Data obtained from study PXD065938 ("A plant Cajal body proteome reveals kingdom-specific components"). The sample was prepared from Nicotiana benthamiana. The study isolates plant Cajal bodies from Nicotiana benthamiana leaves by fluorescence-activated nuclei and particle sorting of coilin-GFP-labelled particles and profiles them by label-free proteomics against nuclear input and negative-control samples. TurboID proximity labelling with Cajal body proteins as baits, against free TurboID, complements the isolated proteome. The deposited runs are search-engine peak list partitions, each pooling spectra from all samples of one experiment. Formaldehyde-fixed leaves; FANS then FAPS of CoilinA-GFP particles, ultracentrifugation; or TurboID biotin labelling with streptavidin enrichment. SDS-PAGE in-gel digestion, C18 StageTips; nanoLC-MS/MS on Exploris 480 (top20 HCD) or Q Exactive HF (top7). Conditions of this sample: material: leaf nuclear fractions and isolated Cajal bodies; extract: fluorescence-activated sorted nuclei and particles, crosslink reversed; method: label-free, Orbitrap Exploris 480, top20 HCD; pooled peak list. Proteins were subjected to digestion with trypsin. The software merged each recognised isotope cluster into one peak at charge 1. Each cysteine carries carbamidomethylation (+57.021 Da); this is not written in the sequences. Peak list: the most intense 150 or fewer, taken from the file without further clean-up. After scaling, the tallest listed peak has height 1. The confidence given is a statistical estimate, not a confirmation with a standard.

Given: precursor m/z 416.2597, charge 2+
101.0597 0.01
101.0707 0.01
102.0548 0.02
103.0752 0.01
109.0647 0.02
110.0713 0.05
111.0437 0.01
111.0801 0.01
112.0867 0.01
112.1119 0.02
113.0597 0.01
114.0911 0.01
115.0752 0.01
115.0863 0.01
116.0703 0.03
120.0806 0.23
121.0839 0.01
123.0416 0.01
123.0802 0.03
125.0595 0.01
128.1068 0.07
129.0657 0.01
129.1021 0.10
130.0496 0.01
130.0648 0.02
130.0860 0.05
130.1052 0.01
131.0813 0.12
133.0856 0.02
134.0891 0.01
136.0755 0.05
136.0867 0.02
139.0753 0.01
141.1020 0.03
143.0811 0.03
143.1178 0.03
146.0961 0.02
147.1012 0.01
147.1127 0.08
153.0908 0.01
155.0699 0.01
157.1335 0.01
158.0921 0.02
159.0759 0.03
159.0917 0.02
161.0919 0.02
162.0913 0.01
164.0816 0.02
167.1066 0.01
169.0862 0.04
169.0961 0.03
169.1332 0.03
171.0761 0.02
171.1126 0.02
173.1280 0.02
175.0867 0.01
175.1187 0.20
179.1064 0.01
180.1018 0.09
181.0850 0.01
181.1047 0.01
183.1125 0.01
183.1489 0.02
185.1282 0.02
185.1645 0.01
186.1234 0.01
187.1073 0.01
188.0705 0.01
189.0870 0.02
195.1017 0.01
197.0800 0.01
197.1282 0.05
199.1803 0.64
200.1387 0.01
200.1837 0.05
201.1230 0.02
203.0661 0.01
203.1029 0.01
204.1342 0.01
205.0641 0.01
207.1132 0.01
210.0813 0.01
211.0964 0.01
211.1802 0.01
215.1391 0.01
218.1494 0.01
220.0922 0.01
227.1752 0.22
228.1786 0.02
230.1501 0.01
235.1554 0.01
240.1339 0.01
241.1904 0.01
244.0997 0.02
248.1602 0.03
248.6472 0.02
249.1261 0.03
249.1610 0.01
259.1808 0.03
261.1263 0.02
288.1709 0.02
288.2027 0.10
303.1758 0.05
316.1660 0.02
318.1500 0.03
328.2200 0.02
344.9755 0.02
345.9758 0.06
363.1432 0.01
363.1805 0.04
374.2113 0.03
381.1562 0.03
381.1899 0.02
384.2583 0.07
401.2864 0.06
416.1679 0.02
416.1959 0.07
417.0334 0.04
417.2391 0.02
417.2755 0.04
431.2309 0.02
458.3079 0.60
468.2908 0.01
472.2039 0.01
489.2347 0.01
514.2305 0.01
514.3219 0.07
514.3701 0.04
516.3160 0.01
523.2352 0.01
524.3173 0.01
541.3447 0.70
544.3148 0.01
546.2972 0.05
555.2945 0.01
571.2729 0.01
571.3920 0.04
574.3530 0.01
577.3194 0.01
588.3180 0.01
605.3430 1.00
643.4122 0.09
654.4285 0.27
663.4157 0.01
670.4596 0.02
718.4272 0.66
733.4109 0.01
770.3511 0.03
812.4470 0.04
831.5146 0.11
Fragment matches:
112.0867: immonium R-NH3
143.1178: int GI-CO
158.0921: y1-NH3+
171.1126: int GI
175.1187: y1+
199.1803: a2+
200.1837: a2+ iso1
205.0641: int M[Oxidation]G
227.1752: b2+
228.1786: b2+ iso1
261.1263: int LM[Oxidation]
288.2027: y2+
303.1758: y5++
318.1500: int LM[Oxidation]G
374.2113: b3+
384.2583: y3-NH3+
401.2864: y3+
431.2309: b4+
458.3079: y4+
541.3447: y5-CH4SO+
544.3148: b5+
588.3180: y5-NH3+
605.3430: y5+
654.4285: y6-CH4SO+
718.4272: y6+
831.5146: parent+
Top hit: ILM[Oxidation]GILR (0.35) / ILM[Oxidation]GLLR (0.30) / LIM[Oxidation]GLLR (0.30)
The I/L forms fit the peaks equally well.
Observed mass: 830.505 Da